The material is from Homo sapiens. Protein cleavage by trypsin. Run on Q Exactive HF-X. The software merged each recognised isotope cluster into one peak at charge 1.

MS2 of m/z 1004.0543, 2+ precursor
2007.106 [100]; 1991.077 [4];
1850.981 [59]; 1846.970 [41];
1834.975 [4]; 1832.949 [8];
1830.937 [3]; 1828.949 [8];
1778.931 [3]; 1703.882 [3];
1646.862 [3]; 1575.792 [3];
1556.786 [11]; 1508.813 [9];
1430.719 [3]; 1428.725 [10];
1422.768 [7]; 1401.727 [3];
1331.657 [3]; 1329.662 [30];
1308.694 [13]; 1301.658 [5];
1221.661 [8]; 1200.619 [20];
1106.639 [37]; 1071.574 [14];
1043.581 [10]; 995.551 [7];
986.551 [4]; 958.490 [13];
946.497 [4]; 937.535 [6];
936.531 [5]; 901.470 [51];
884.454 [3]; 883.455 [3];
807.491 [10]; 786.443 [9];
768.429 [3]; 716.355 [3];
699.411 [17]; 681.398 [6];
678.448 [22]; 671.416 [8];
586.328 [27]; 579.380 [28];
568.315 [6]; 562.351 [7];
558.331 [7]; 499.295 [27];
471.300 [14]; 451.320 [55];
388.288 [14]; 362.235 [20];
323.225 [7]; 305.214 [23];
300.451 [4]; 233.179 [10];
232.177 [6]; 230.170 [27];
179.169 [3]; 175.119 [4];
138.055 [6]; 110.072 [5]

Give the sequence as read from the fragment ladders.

The neutral mass of the precursor (m/z 1004.0543, 2+) is 2006.094 Da.

y fragments, read from the C-terminus, starting with one water and one proton (19.018):
y1 451.320: +432.302 = K(+304.21)
y2 579.380: +128.060 = Q
y3 678.448: +99.068 = V
y4 807.491: +129.043 = E
y5 936.531: +129.040 = E
y7 1106.639: +170.108 = a gap that may be A + V, or G + L/I (this step gives no order)
y8 1221.661: +115.022 = D
y9 1308.694: +87.033 = S
y11 1508.813: +200.119 = a gap that may be L/I + S, or T + V (this step gives no order)
Spacing between the final y ion and MH+: 498.29 = a gap that may be G + H, after taking off the terminal +304.21 (this step gives no order)

b series, N-terminal residue first, counted from a proton (1.007):
b1 362.235: +361.228 = G with the terminal +304.21
b2 499.295: +137.060 = H
b3 586.328: +87.033 = S
b4 699.411: +113.083 = L/I
b5 786.443: +87.032 = S
b6 901.470: +115.027 = D
b7 958.490: +57.020 = G
b8 1071.574: +113.084 = L/I
b9 1200.619: +129.045 = E
b10 1329.662: +129.043 = E
b11 1428.725: +99.063 = V
b12 1556.786: +128.061 = Q
Interval from the last b ion to the full peptide (MH+ less H2O): 432.30 = K(+304.21)

Calculated mass 2006.093 Da; matched peptide [TMTpro]-GHSLSDGLEEVQK[TMTpro]. The masses do not tell L from I, so that choice is not read from the ladders.

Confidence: firm
Annotated peaks: 451.32 y1; 579.38 y2; 678.45 y3; 807.49 y4; 936.53 y5; 1106.64 y7; 1221.66 y8; 1308.69 y9; 1508.81 y11; 362.24 b1; 499.30 b2; 586.33 b3; 699.41 b4; 786.44 b5; 901.47 b6; 958.49 b7; 1071.57 b8; 1200.62 b9; 1329.66 b10; 1428.73 b11; 1556.79 b12; 562.35 y2-NH3; 568.32 b3-H2O; 681.40 b4-H2O; 768.43 b5-H2O; 883.46 b6-H2O; 471.30 a2; 558.33 a3; 671.42 a4; 1043.58 a8; 1301.66 a10; 2007.11 prec; 110.07 Imm-H; 305.21 tag ion; 884.45 b6-H2O+i; 937.54 y5+i